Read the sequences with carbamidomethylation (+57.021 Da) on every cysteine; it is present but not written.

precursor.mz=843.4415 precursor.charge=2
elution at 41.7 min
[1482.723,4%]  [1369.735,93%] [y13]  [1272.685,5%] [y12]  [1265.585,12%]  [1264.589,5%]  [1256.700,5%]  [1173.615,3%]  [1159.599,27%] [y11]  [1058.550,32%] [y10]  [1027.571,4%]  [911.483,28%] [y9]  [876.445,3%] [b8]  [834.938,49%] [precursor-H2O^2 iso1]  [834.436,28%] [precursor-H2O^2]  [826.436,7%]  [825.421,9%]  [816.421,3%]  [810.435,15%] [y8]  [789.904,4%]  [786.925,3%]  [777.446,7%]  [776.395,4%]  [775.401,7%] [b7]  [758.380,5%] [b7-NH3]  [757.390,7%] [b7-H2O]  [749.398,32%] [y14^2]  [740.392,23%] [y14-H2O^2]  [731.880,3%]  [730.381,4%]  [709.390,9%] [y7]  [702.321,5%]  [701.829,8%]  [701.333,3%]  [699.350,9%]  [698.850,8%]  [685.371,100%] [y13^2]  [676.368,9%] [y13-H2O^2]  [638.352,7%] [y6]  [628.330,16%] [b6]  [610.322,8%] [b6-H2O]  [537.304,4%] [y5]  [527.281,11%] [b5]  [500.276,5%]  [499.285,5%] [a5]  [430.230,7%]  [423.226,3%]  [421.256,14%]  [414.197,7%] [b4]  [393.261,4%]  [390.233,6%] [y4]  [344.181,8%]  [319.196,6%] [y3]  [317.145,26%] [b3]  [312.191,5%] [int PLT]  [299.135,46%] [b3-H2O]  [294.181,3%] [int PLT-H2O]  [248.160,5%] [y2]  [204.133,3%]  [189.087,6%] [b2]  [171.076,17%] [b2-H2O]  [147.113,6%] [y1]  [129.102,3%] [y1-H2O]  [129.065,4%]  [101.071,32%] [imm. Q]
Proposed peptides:
1. STQPLTFTTATFAATK (99%)
Molecular formula: C76H120N18O25 | Calculated monoisotopic mass: 1684.8672 Da | Precursor error: +0.7 ppm | Matched intensity: 81% | Backbone bonds with an ion: 14 of 15

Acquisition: The sample: run type: standard. Method used for fragmentation: HCD. Source: synthetic peptides.